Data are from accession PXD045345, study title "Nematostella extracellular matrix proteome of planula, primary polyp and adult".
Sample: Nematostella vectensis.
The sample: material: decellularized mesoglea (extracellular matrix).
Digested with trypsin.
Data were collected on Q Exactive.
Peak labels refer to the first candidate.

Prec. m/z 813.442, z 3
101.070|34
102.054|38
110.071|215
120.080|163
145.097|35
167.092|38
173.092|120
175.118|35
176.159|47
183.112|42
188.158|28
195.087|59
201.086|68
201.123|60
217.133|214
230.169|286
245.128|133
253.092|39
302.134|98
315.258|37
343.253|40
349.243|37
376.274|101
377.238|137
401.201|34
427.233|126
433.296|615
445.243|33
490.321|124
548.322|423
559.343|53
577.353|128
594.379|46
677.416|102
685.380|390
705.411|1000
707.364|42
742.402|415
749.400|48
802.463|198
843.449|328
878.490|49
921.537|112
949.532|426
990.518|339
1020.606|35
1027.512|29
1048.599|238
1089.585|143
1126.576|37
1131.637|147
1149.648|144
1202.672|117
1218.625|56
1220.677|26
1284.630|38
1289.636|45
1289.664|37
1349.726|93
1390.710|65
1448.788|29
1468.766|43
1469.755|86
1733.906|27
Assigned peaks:
y1	376.274
y2	433.296
y3	548.322
y4	685.380
y5	742.402
y6	843.449
y7	990.518
y8	1089.585
y9	1218.625
y10	1289.664
y11	1390.710
y14	1733.906
b1	377.238
b2	490.321
b3	577.353
b4	705.411
b5	802.463
b6	949.532
b7	1048.599
b8	1149.648
b9	1220.677
b10	1349.726
b11	1448.788
b3-H2O	559.343
b8-H2O	1131.637
b9-H2O	1202.672
a1	349.243
a4	677.416
a6	921.537
a7	1020.606
internal-TA-CO	145.097
internal-GH-CO	167.092
internal-TA	173.092
internal-LS-H2O	183.112
internal-GH	195.087
internal-AE	201.086
internal-LS	201.123
internal-PF-CO	217.133
internal-PF	245.128
internal-HD	253.092
internal-TAE	302.134
internal-VTAE	401.201
internal-PFVT	445.243
immonium Q	101.070
immonium E	102.054
immonium H	110.071
immonium F	120.080
whole tag	230.169
Best hit: (tmt)-FLSQPFVTAEVFTGHDGK(tmt) [high]
Matched intensity: 91%
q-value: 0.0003
Protein match: ATP synthase subunit beta (NEMVEDRAFT_v1g230667, A7SPP0)
Residues: 351-368
Order not shown by the fragments: none